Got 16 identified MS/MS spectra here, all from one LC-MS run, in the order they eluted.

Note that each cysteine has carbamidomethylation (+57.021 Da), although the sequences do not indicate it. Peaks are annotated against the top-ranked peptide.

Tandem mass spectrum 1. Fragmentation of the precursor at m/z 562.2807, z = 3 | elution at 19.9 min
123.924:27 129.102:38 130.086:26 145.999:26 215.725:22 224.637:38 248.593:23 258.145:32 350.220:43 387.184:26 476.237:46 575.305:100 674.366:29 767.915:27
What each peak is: 476.237 (y(4)), 575.305 (y(5)), 674.366 (y(6)), 350.220 (b(3)), 129.102 (y(1)-H2O), 130.086 (y(1)-NH3), 258.145 (y(2)-H2O), 387.184 (y(3)-H2O)
Suggested sequence: LVHVEGDNM(ox)VVAEEK
Certainty: fairly confident
Also possible: none found
Molecular formula: C71H117N19O26S
Calculated mass: 1683.8138 Da
Source protein: TauD/TfdA-like domain-containing protein (SMACR_05898, A0A8S9A128)
Taxon: Sordaria macrospora

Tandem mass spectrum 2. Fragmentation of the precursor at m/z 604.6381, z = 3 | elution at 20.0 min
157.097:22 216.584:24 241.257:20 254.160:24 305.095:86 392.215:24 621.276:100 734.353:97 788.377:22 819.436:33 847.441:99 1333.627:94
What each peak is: 392.215 (y(4)), 254.160 (b(2)), 621.276 (b(5)), 734.353 (b(6)), 847.441 (b(7)), 788.377 (y(8)-CH4SO)
Suggested sequence: RPHDDILITM(ox)PDGSTK
Certainty: fairly confident
Also possible: none found
Molecular formula: C76H126N22O27S
Calculated mass: 1810.8883 Da
Source protein: threonine--tRNA ligase (SMACR_03505, A0A8S8ZFC1)
Taxon: Sordaria macrospora

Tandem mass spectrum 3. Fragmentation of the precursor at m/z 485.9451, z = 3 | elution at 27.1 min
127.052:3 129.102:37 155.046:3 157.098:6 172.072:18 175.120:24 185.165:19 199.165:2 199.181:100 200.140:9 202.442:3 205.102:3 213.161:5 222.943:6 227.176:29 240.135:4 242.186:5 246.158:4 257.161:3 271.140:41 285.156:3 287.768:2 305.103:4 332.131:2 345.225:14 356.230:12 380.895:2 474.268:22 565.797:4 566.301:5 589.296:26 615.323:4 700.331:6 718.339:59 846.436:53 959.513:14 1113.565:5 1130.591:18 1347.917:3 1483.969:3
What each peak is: 175.120 (y(1)), 246.158 (y(2)), 345.225 (y(3)), 474.268 (y(4)), 589.296 (y(5)), 718.339 (y(6)), 846.436 (y(7)), 959.513 (y(8)), 1130.591 (y(10)), 565.797 (y(10)++), 615.323 (y(11)++), 227.176 (b(2)), 700.331 (y(6)-H2O), 1113.565 (y(10)-NH3), 199.181 (a(2)), 129.102 (internal VG-CO), 157.098 (internal VG), 172.072 (internal GN), 185.165 (internal LV-CO), 213.161 (internal LV), 242.186 (internal LK), 271.140 (internal VGN), 285.156 (internal GNL), 356.230 (internal NLK), 566.301 (y(10)++ M+1)
Suggested sequence: LLVGNLKEDEVAR
Certainty: confident
Also possible: none found
Molecular formula: C63H110N18O21
Calculated mass: 1454.8093 Da
Source protein: Valine--tRNA ligase, mitochondrial (SMACR_05409, A0A8S8ZMW2)
Taxon: Sordaria macrospora

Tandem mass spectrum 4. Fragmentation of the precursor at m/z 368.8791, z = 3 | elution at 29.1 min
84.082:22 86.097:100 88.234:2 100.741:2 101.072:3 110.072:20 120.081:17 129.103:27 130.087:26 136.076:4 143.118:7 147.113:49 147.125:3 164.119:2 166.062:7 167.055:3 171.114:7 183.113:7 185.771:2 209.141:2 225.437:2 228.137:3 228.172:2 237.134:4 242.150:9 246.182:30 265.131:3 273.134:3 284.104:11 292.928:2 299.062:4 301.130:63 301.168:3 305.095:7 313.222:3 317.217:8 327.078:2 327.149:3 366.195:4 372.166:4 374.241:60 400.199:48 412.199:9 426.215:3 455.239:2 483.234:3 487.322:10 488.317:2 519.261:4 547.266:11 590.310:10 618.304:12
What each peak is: 147.113 (y(1)), 246.182 (y(2)), 317.217 (y(3)), 374.241 (y(4)), 487.322 (y(5)), 301.130 (b(2)), 400.199 (b(3)), 547.266 (b(4)), 618.304 (b(5)), 366.195 (b(6)++), 129.103 (y(1)-H2O), 130.087 (y(1)-NH3), 228.172 (y(2)-H2O), 265.131 (b(4)-H2O++), 273.134 (a(2)), 590.310 (a(5)), 143.118 (internal LG-CO), 171.114 (internal LG), 209.141 (internal HV-CO), 237.134 (internal HV), 242.150 (internal ALG), 455.239 (internal HVFA), 84.082 (immonium K-NH3), 86.097 (immonium L/I), 110.072 (immonium H), 120.081 (immonium F), 136.076 (immonium Y)
Suggested sequence: YHVFALGAVK
Certainty: confident
Also possible: none found
Molecular formula: C54H81N13O12
Calculated mass: 1103.6128 Da
Source protein: Carrier domain-containing protein (SMACR_07671, A0A8S9A141)
Taxon: Sordaria macrospora

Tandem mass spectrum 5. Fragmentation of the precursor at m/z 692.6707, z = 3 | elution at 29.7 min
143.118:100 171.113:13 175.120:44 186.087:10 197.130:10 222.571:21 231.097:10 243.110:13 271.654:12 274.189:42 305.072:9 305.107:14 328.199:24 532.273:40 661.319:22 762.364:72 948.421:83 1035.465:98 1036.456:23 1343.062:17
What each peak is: 175.120 (y(1)), 274.189 (y(2)), 532.273 (y(4)), 661.319 (y(5)), 762.364 (y(6)), 948.421 (y(8)), 1035.465 (y(9)), 171.113 (b(2)), 143.118 (a(2)), 186.087 (internal NA), 231.097 (internal ET)
Suggested sequence: GIGGALTAGGTNASGETEEEVR
Certainty: fairly confident
Also possible: none found
Molecular formula: C83H138N26O36
Calculated mass: 2074.9767 Da
Source protein: CCR4-Not complex 3'-5'-exoribonuclease subunit Ccr4 (SMACR_09140, A0A8S8ZS29)
Taxon: Sordaria macrospora

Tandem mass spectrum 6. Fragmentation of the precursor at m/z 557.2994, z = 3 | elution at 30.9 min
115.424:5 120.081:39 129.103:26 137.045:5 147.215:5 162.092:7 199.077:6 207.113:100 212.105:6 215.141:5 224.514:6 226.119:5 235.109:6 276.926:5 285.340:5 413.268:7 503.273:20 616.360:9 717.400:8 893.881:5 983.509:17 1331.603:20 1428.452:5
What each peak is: 503.273 (y(4)), 616.360 (y(5)), 717.400 (y(6)), 983.509 (y(8)), 235.109 (b(2)), 207.113 (a(2)), 212.105 (internal PN), 215.141 (internal TI), 120.081 (immonium F)
Suggested sequence: SFPNKIEHTIAWAR
Certainty: fairly confident
Also possible: none found
Molecular formula: C77H116N22O20
Calculated mass: 1668.8736 Da
Source protein: Ubiquitin-activating enzyme E1 1 (SMACR_01774, A0A8S9A3E3)
Taxon: Sordaria macrospora

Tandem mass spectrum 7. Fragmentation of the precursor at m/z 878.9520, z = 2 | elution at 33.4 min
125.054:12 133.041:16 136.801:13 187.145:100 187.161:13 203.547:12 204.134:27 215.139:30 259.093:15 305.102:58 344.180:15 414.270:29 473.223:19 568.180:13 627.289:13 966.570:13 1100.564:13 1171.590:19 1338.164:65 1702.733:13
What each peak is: 204.134 (y(2)), 414.270 (y(4)), 1100.564 (y(10)), 1171.590 (y(11)), 215.139 (b(2)), 344.180 (b(3)), 473.223 (b(4)), 187.145 (a(2)), 259.093 (internal EE)
Suggested sequence: TIEELADDAEKQPIGK
Certainty: fairly confident
Also possible: none found
Molecular formula: C75H125N19O29
Calculated mass: 1755.8891 Da
Source protein: Eukaryotic translation initiation factor 2A (SMACR_06419, A0A8S8ZIL4)
Taxon: Sordaria macrospora

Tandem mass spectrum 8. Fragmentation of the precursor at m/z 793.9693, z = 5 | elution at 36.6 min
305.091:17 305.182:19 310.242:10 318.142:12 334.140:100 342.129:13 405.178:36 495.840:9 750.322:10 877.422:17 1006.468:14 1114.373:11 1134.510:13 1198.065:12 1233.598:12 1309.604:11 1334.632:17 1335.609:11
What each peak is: 305.182 (y(3)), 877.422 (y(8)), 1006.468 (y(9)), 1134.510 (y(10)), 1233.598 (y(11)), 1334.632 (y(12)), 1198.065 (y(22)++), 334.140 (b(3)), 405.178 (b(4)), 342.129 (internal PED)
Suggested sequence: DFAAVDPTHNHASAHPEDVEGTVSFTVQEKEEGEASK
Certainty: fairly confident
Also possible: none found
Molecular formula: C169H253N47O64
Calculated mass: 3964.7987 Da
Source protein: Ribosome-associated complex subunit SSZ1 (SMACR_01370, A0A8S8ZW18)
Taxon: Sordaria macrospora

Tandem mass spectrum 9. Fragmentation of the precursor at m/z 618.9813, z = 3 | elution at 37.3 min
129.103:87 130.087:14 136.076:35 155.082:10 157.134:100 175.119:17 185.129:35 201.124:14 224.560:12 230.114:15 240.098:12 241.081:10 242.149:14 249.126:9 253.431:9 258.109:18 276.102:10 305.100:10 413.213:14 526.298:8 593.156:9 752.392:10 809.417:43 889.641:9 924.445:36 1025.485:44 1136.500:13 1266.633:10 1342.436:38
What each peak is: 413.213 (y(3)), 526.298 (y(4)), 752.392 (y(6)), 809.417 (y(7)), 924.445 (y(8)), 1025.485 (y(9)), 1266.633 (y(11)), 185.129 (b(2)), 129.103 (y(1)-H2O), 130.087 (y(1)-NH3), 157.134 (a(2)), 155.082 (internal GP), 230.114 (internal QT), 240.098 (internal QE-H2O), 242.149 (internal IQ), 258.109 (internal QE)
Suggested sequence: AIQEFLQTDGPELHEK
Certainty: confident
Also possible: none found
Molecular formula: C82H127N21O28
Calculated mass: 1853.9159 Da
Source protein: Choline/carnitine acyltransferase domain-containing protein (SMACR_02348, A0A8S9A183)
Taxon: Sordaria macrospora

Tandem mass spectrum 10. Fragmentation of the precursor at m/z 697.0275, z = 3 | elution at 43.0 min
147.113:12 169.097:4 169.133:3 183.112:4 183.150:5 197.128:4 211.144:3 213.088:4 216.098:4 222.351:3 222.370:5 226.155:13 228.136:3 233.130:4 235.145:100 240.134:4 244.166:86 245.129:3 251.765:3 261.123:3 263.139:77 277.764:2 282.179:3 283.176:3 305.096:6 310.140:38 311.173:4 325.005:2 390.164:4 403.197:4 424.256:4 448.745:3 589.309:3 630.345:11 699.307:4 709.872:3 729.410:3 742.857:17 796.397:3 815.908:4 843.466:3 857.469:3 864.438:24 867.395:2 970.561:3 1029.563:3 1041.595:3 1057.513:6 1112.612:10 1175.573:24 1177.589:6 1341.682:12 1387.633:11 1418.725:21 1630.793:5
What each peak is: 147.113 (y(1)), 244.166 (y(2)), 843.466 (y(7)), 1029.563 (y(9)), 1418.725 (y(12)), 709.872 (y(12)++), 1630.793 (y(14)), 815.908 (y(14)++), 864.438 (y(15)++), 263.139 (b(2)), 226.155 (y(2)-H2O), 245.129 (b(2)-H2O), 235.145 (a(2)), 169.133 (internal VP-CO), 197.128 (internal VP), 213.088 (internal PD), 216.098 (internal QS), 228.136 (internal VQ), 233.130 (internal PY-CO), 261.123 (internal PY), 310.140 (internal PPD), 390.164 (internal PYE)
Suggested sequence: VYVPPDPYESVQSLRDPK
Certainty: fairly confident
Also possible: none found
Molecular formula: C95H145N23O30
Calculated mass: 2088.0528 Da
Source protein: Tr-type G domain-containing protein (SMACR_07367, A0A8S8ZKA0)
Taxon: Sordaria macrospora

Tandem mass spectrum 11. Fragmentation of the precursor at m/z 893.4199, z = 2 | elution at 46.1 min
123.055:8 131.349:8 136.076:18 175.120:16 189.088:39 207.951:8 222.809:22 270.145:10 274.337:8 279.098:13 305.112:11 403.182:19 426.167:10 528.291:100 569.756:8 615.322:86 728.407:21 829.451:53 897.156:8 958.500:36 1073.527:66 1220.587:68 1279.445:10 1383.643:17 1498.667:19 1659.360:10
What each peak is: 175.120 (y(1)), 528.291 (y(4)), 615.322 (y(5)), 728.407 (y(6)), 829.451 (y(7)), 958.500 (y(8)), 1073.527 (y(9)), 1220.587 (y(10)), 1383.643 (y(11)), 1498.667 (y(12)), 189.088 (b(2)), 403.182 (b(4)), 270.145 (b(3)-H2O), 279.098 (internal DY), 426.167 (internal DYF), 136.076 (immonium Y)
Suggested sequence: STVDYFDETLSPQQR
Certainty: confident
Also possible: none found
Molecular formula: C77H116N20O29
Calculated mass: 1784.8217 Da
Source protein: Pre-mRNA-splicing factor SYF1 (SMACR_03797, A0A8S9A7B1)
Taxon: Sordaria macrospora

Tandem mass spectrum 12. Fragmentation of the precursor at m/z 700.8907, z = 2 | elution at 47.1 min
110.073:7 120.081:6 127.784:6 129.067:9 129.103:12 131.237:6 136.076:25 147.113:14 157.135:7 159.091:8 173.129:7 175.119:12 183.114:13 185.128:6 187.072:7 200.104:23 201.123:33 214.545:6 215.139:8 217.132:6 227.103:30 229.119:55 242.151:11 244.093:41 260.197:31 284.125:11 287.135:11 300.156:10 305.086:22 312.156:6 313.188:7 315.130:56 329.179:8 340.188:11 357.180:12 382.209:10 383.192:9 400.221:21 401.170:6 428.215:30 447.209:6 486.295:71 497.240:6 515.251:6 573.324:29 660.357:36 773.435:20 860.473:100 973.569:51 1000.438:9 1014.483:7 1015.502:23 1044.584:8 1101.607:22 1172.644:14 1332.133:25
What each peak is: 147.113 (y(1)), 260.197 (y(2)), 486.295 (y(4)), 573.324 (y(5)), 660.357 (y(6)), 773.435 (y(7)), 860.473 (y(8)), 973.569 (y(9)), 1044.584 (y(10)), 1101.607 (y(11)), 1172.644 (y(12)), 229.119 (b(2)), 300.156 (b(3)), 357.180 (b(4)), 428.215 (b(5)), 129.103 (y(1)-H2O), 201.123 (a(2)), 329.179 (a(4)), 400.221 (a(5)), 129.067 (internal AG), 157.135 (internal AL-CO), 185.128 (internal AL), 187.072 (internal DA), 200.104 (internal AGA), 227.103 (internal PE), 242.151 (internal GAL), 244.093 (internal DAG), 313.188 (internal AGAL), 315.130 (internal DAGA), 340.188 (internal PEI), 401.170 (internal SSPE)
Suggested sequence: LDAGALSLSSPEIK
Certainty: confident
Also possible: none found
Molecular formula: C61H105N15O22
Calculated mass: 1399.7559 Da
Source protein: Chromosome disjunction protein 3 (SMACR_02796, A0A8S9A0Y7)
Taxon: Sordaria macrospora

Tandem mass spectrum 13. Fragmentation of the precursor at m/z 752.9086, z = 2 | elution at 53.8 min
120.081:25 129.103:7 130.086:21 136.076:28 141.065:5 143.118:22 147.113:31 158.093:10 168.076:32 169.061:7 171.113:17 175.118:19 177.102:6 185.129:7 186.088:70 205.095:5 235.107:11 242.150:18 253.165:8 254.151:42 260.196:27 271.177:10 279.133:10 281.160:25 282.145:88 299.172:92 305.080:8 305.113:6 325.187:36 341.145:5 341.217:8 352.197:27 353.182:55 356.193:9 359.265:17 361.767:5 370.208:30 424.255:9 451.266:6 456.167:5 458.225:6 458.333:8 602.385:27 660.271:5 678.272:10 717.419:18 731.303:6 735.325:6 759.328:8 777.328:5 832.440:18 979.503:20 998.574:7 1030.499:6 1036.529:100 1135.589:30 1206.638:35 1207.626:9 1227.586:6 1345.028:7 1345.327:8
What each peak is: 147.113 (y(1)), 260.196 (y(2)), 359.265 (y(3)), 458.333 (y(4)), 602.385 (y(6)), 717.419 (y(7)), 832.440 (y(8)), 979.503 (y(9)), 1036.529 (y(10)), 1135.589 (y(11)), 1206.638 (y(12)), 186.088 (b(2)), 299.172 (b(3)), 370.208 (b(4)), 129.103 (y(1)-H2O), 130.086 (y(1)-NH3), 168.076 (b(2)-H2O), 169.061 (b(2)-NH3), 281.160 (b(3)-H2O), 282.145 (b(3)-NH3), 352.197 (b(4)-H2O), 353.182 (b(4)-NH3), 451.266 (b(5)-H2O), 1227.586 (b(13)-H2O), 158.093 (a(2)), 271.177 (a(3)), 143.118 (internal GI-CO), 171.113 (internal GI), 177.102 (internal GF-CO), 185.129 (internal IA), 205.095 (internal GF), 242.150 (internal GIA), 341.217 (internal GIAV), 120.081 (immonium F)
Suggested sequence: QGIAVGFDDGSVVIK
Certainty: confident
Also possible: none found
Molecular formula: C67H109N17O22
Calculated mass: 1503.7933 Da
Source protein: Coatomer subunit beta' (SMACR_03013, A0A8S8ZFS9)
Taxon: Sordaria macrospora

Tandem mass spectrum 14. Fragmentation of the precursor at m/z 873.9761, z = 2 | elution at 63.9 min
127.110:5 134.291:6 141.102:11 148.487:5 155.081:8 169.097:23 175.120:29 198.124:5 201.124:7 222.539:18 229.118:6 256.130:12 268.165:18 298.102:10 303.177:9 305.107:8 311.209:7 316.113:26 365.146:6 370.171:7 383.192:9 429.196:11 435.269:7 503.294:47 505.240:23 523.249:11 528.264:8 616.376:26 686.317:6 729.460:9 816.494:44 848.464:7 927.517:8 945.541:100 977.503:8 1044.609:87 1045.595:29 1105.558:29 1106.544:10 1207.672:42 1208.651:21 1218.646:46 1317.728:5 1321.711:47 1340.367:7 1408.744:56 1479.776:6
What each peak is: 175.120 (y(1)), 303.177 (y(2)), 503.294 (y(4)), 616.376 (y(5)), 729.460 (y(6)), 816.494 (y(7)), 945.541 (y(8)), 1044.609 (y(9)), 1207.672 (y(10)), 1321.711 (y(11)), 1408.744 (y(12)), 1479.776 (y(13)), 268.165 (b(3)), 927.517 (y(8)-H2O), 523.249 (b(6)-NH3), 686.317 (b(7)-NH3), 141.102 (internal PA-CO), 155.081 (internal GP), 169.097 (internal PA), 201.124 (internal SL), 229.118 (internal VE), 256.130 (internal PAS), 365.146 (internal SNY), 370.171 (internal PASN)
Suggested sequence: LGPASNYVESLISIQR
Certainty: confident
Also possible: none found
Molecular formula: C77H127N21O25
Calculated mass: 1745.9312 Da
Source protein: dynamin GTPase (SMACR_08468, A0A8S8ZH50)
Taxon: Sordaria macrospora

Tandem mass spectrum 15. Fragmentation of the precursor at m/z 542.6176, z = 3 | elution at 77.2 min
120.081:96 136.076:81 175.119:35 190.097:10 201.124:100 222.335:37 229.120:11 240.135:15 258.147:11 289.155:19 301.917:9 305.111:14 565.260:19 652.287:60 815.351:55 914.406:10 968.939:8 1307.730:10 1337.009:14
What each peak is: 175.119 (y(1)), 565.260 (y(5)), 652.287 (y(6)), 815.351 (y(7)), 914.406 (y(8)), 229.120 (b(2)), 201.124 (a(2)), 258.147 (a(3)), 136.076 (immonium Y)
Suggested sequence: DLGSLLLVYSSTSDR
Certainty: fairly confident
Also possible: none found
Molecular formula: C70H116N18O26
Calculated mass: 1624.8308 Da
Source protein: Coatomer subunit beta' (SMACR_03013, A0A8S8ZFS9)
Taxon: Sordaria macrospora

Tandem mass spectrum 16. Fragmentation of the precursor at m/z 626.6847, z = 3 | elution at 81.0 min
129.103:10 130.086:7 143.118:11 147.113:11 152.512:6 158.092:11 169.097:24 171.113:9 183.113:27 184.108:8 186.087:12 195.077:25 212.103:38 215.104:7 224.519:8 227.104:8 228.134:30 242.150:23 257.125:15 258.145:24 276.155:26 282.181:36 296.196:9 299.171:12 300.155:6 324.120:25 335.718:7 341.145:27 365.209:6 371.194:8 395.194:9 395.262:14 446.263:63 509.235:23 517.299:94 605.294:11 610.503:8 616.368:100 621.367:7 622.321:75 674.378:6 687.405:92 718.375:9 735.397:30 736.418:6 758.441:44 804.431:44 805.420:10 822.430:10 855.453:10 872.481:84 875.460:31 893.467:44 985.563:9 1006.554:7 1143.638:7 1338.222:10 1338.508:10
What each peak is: 147.113 (y(1)), 276.155 (y(2)), 446.263 (y(4)), 517.299 (y(5)), 616.368 (y(6)), 687.405 (y(7)), 758.441 (y(8)), 872.481 (y(9)), 985.563 (y(10)), 1143.638 (y(12)), 212.103 (b(2)), 341.145 (b(3)), 509.235 (b(5)), 622.321 (b(6)), 735.397 (b(7)), 822.430 (b(8)), 893.467 (b(9)), 1006.554 (b(10)), 129.103 (y(1)-H2O), 130.086 (y(1)-NH3), 258.145 (y(2)-H2O), 855.453 (y(9)-NH3), 195.077 (b(2)-NH3), 324.120 (b(3)-NH3), 605.294 (b(6)-NH3), 718.375 (b(7)-NH3), 804.431 (b(8)-H2O), 805.420 (b(8)-NH3), 875.460 (b(9)-H2O), 184.108 (a(2)), 143.118 (internal AV-CO), 158.092 (internal NA-CO), 169.097 (internal PA), 171.113 (internal AV), 186.087 (internal NA), 227.104 (internal PE), 228.134 (internal LN), 242.150 (internal AAV), 257.125 (internal NAA), 282.181 (internal PAL), 299.171 (internal ALN), 300.155 (internal GLE), 371.194 (internal AGLE), 395.194 (internal PEPA), 395.262 (internal PALL)
Suggested sequence: NPEPALLSALNAAVAGLEK
Certainty: confident
Also possible: none found
Molecular formula: C83H140N22O27
Calculated mass: 1877.0258 Da
Source protein: Uncharacterized protein (SMACR_05922, A0A8S9A0C2)
Taxon: Sordaria macrospora

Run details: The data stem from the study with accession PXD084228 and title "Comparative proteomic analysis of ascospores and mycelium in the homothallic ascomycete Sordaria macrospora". Biological source: Sordaria macrospora. Conditions of this sample: genotype: wild type; medium: SWG medium. The peptides come from proteins digested with trypsin. Data were collected with HCD fragmentation on Q Exactive HF.